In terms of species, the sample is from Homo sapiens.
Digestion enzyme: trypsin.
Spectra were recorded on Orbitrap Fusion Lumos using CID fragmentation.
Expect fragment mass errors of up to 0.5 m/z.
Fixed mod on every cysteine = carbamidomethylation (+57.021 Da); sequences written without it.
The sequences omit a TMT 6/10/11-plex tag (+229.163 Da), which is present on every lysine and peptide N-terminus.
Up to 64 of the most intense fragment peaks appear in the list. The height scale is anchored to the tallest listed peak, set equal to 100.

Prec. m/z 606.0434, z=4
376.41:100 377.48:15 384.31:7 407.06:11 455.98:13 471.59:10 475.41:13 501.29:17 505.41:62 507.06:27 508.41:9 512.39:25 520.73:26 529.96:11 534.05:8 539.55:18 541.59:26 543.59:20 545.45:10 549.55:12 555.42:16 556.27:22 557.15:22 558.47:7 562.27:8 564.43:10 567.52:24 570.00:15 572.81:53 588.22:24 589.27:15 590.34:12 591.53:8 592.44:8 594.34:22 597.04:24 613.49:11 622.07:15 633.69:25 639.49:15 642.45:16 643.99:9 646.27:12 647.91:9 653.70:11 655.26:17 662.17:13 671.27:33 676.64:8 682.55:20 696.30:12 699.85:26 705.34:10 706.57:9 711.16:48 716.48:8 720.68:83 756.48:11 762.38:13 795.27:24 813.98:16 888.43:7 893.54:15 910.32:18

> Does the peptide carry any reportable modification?
Yes. On the peptide: phosphorylation on S3.

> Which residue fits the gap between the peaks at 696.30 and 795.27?
The gap is 98.97, which matches valine (V), residue mass 99.07.

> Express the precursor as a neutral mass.
Evaluating 4 × (m/z − 1.00728) gives 2420.144 Da.

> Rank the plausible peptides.
ANS[Phospho]GGVDLDSSGEFASIEK
Match confidence: confident

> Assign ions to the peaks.
y1 at 376.41, y2 at 505.41, y4 at 705.34, y10^2 at 642.45, y11^2 at 699.85, y12^2 at 756.48, y13^2 at 813.98, b5 at 696.30, b6 at 795.27, b7 at 910.32, b9^2 at 570.00, b10^2 at 613.49, y1 iso1 at 377.48

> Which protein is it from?
Ras-responsive element-binding protein 1 (RREB1, Q92766), residues 1165 to 1183.

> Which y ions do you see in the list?
y1, y2, y4, y10, y11, y12 and y13.

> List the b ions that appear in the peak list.
b5, b6, b7, b9 and b10.

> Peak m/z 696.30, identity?
m/z 696.30 is due to b5, that is, the first 5 residues (ANSGG), charge 1+.